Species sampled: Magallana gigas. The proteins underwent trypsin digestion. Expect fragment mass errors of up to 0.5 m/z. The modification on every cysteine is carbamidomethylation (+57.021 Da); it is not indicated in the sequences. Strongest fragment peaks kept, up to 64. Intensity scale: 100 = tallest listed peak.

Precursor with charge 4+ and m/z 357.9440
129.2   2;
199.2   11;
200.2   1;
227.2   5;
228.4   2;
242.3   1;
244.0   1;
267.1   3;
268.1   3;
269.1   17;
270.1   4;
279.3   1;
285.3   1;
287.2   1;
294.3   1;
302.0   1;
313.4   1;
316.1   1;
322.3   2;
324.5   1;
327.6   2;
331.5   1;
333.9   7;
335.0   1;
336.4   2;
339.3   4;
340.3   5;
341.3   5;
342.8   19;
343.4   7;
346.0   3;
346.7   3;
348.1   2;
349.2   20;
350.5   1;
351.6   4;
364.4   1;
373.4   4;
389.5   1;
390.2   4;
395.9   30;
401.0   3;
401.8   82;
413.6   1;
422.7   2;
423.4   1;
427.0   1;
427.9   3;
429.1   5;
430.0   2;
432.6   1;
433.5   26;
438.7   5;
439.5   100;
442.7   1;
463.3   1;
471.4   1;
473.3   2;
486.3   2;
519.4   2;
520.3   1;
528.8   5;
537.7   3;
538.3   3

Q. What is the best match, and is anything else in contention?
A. LLKETCPTHTTK
ID confidence: 0.99

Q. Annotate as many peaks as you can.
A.
ion	m/z
a2	199.2
b2	227.2
y6++	342.8
y3	349.2
y10-H2O+++ or y10-NH3+++	395.9
y10+++	401.8
y11+++	439.5
y4	486.3

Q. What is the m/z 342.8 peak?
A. m/z: 342.8 | Ion: y6++ | Description: the last 6 residues (PTHTTK), charge 2+

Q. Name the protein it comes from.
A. Protein-tyrosine-phosphatase (A0A8W8J3A0), residues 2108 to 2119; the same sequence is also encoded elsewhere (other genes: 3).

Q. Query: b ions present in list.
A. b2.